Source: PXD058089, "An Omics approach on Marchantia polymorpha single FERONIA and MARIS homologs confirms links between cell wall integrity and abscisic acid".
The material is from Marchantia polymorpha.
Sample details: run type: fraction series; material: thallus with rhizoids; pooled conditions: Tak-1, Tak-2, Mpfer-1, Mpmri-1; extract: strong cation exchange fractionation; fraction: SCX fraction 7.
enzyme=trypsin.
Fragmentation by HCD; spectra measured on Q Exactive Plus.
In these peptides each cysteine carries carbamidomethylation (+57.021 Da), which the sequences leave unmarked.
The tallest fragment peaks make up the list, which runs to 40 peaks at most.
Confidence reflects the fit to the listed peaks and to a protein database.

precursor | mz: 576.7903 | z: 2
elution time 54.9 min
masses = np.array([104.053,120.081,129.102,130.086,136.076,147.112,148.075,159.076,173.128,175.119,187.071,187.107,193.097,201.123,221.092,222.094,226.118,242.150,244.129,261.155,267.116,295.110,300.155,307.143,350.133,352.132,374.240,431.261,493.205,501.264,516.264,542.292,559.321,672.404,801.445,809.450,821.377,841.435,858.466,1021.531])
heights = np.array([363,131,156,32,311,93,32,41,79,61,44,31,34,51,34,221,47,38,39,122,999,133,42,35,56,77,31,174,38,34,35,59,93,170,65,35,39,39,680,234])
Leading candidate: MYGELQGLNK (99%)
Mods: none
Formula: C50H81N13O16S
Monoisotopic mass: 1151.5645 Da
Precursor error: +1.3 ppm
Cleavages seen: 9 of 9
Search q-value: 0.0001
Source protein: phosphoglycerate mutase (2,3-diphosphoglycerate-dependent) (AXG93_4170s1030, A0A176VMV5)
Taxon: Marchantia polymorpha
Measured neutral mass: 1151.566 Da
Residues whose order the peaks leave open: none
Fragment assignments:
mz,ion
104.05,imm. M
129.10,y1-H2O
130.09,y1-NH3
136.08,imm. Y
147.11,y1
159.08,internal GE-CO
187.07,internal GE
193.10,internal YG-CO
221.09,internal YG
242.15,internal LQ
244.13,y2-NH3
261.16,y2
267.12,a2
295.11,b2
300.16,internal GEL
350.13,internal YGE
352.13,b3
374.24,y3
431.26,y4
542.29,y5-NH3
559.32,y5
672.40,y6
801.45,y7
841.44,y8-NH3
858.47,y8
1021.53,y9